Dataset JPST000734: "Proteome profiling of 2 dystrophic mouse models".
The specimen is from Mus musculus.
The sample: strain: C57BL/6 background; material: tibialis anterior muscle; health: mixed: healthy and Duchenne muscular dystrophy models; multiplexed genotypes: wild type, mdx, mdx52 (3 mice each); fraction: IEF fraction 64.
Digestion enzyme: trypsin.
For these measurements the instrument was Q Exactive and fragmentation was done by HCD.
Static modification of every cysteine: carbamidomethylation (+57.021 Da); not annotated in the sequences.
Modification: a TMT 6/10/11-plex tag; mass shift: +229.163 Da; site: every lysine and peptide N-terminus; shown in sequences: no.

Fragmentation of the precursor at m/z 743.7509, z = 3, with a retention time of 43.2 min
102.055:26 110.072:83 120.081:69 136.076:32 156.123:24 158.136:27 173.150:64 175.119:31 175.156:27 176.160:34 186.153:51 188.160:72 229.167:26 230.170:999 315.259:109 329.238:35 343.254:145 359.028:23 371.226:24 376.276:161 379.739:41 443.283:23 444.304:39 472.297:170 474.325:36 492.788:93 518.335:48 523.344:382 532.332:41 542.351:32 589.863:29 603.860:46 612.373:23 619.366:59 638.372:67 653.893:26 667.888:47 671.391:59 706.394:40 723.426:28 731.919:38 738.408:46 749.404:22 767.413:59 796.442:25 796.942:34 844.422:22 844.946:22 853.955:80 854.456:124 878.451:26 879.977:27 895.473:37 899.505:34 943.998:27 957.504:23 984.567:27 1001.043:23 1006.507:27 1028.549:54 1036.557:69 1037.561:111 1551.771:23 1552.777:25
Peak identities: 376.276 is y1+ +K | 523.344 is y2+ +F | 638.372 is y3+ +D | 767.413 is y4+ +E | 895.473 is y5+ +Q | 943.998 is y11++ | 343.254 is b1+ +I | 472.297 is b2+ +E | 619.366 is b3+ +F | 706.394 is b4+ +S | 532.332 is b5++ +K | 603.860 is b6++ +E(me) | 667.888 is b7++ +Q | 731.919 is b8++ +Q | 796.442 is b9++ +E | 853.955 is b10++ +D | 749.404 is y4-H2O+ | 878.451 is y5-NH3+ | 1006.507 is y6-NH3+ | 796.942 is y9-H2O++ | 844.946 is b10-H2O++ | 315.259 is a1+ | 444.304 is a2+ | 102.055 is E immonium | 120.081 is F immonium | 230.170 is intact tag | 854.456 is b10++ 13C
Likeliest peptide: IEFSKE(me)QQEDFK (0.90)
Modified residues: methylation on E6
Share of listed intensity explained: 66%
Bonds covered: 11 of 11
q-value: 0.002
Source protein: Myosin light chain 1/3, skeletal muscle isoform (Myl1, P05977)
Stretches of unproven order: none